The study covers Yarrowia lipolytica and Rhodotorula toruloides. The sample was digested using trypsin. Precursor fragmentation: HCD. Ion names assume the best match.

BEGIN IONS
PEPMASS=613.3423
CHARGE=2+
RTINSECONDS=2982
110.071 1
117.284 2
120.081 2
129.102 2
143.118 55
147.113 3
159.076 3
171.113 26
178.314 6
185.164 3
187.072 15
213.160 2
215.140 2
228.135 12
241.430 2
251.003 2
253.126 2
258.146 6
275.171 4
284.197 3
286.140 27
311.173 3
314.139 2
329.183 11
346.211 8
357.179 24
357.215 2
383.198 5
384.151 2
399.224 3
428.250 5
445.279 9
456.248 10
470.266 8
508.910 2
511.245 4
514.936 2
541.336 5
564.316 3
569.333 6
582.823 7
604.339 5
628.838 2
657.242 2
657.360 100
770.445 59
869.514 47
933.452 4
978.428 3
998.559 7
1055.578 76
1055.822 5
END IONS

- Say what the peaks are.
  147.11 y1 | 275.17 y2 | 346.21 y3 | 445.28 y4 | 657.36 y6 | 329.18 y6 2+ | 770.45 y7 | 869.51 y8 | 998.56 y9 | 1055.58 y10 | 171.11 b2 | 228.14 b3 | 357.18 b4 | 456.25 b5 | 569.33 b6 | 129.10 y1-H2O | 258.15 y2-NH3 | 428.25 y4-NH3 | 143.12 a2 | 541.34 a6 | 604.34 prec-H2O 2+ | 159.08 int. GE-CO | 185.16 int. VL-CO | 187.07 int. GE | 213.16 int. VL | 286.14 int. VGE | 399.22 int. GEVL

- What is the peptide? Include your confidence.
  AVGEVLPDVAQK, 99%